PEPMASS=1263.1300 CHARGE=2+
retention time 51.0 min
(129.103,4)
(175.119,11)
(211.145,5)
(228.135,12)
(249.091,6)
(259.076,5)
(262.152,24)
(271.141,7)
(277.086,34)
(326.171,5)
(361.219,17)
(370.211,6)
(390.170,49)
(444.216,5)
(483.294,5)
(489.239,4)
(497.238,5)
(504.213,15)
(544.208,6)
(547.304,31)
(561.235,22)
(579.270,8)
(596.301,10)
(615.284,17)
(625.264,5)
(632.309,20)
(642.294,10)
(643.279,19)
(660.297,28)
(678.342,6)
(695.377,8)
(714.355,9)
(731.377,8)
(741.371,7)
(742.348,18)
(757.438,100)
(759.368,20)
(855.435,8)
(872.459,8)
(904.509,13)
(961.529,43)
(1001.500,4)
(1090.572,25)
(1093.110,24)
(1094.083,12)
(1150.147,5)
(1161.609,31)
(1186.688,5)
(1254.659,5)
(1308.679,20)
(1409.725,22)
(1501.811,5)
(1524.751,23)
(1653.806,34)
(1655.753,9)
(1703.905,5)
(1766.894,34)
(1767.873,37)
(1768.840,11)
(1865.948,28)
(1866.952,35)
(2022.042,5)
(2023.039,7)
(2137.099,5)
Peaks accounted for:
757.438	y6
390.170	b3
961.529	y8
1866.952	y16 M+1
1766.894	y15
277.086	b2
1653.806	y14
1161.609	y10
547.304	y4
1865.948	y16
1090.572	y9
262.152	y2
1524.751	y13
561.235	b5
1409.725	y12
1308.679	y11
759.368	b7
643.279	b6-NH3
742.348	b7-NH3
361.219	y3
504.213	b4
904.509	y7
228.135	int. LN
175.119	y1
642.294	b6-H2O
695.377	b7-CH4SO
872.459	b8
855.435	b8-NH3
731.377	a7
271.141	int. NGV
2023.039	y18 M+1
249.091	a2
544.208	b5-NH3
370.211	int. NGVV
326.171	b3-CH4SO
211.145	int. PI
259.076	b2-H2O
497.238	b5-CH4SO
2022.042	y18
1001.500	b9
Assignment: M(+15.99)ELNGVVIEDTFAEGFPIWVSR, probability 0.99
Formula: C115H173N27O35S
Calculated monoisotopic mass: 2524.2308 Da
Error: +5.8 ppm
Share of listed intensity explained: 76%
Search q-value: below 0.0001
Protein match: Formylmethanofuran--tetrahydromethanopterin formyltransferase (ftr, Q6LWU5)
Measured neutral mass: 2524.245 Da
Stretches of unproven order: M1-E2, P17-I18

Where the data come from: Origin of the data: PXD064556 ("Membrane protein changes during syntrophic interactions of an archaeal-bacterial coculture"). The study covers Nitratidesulfovibrio vulgaris str. Hildenborough and Methanococcus maripaludis S2. Sample conditions: treatment: monoculture; material: whole cells; medium: CCMA medium, anaerobic, 37 °C; time: stationary phase. Digestion of the proteins employed trypsin. Peptides were fragmented with HCD and the spectra were recorded on Orbitrap Exploris 480.